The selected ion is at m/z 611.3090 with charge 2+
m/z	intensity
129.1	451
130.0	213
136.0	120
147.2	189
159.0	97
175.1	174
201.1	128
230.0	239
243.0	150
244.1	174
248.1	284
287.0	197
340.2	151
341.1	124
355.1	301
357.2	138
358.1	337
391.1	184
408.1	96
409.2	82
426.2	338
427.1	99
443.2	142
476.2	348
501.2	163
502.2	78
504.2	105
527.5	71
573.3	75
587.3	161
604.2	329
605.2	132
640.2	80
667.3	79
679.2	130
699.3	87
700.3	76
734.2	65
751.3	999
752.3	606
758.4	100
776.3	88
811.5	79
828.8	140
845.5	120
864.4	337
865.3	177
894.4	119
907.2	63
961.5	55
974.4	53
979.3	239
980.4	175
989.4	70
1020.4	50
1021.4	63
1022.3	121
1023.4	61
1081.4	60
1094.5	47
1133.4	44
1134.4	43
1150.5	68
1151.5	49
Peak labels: 751.3 y6; 752.3 y6 isotope; 129.1 b2 or y1-H2O; 476.2 y4; 358.1 b4; 864.4 y7; 604.2 y5; 248.1 y2; 147.2 y1; 865.3 y7 isotope; 340.2 b4-H2O; 243.0 b3; 605.2 y5 isotope; 1150.5 y10; 734.2 y6-NH3; 961.5 y8-H2O; 974.4 b9; 1151.5 y10 isotope; 1133.4 y10-NH3
First choice: AGNDLFQDITK
Conf.: 99%
Close rivals: none close
Mods: none; Calculated monoisotopic mass: 1220.6037 Da; Precursor error: -0.2 ppm; Measured neutral mass: 1220.603 Da; Residues the ladder does not order: G2-N3, D8-I9

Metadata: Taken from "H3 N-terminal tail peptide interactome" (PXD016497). Organism of origin: Xenopus laevis. Experimental condition: material: egg extract; extract: biotinylated H3.3 N-terminal tail peptide pull-down, streptavidin beads. Protein digestion was performed with trypsin. Mass spectrometer Orbitrap Fusion, fragmentation HCD. Fragment tolerance: 0.5 m/z.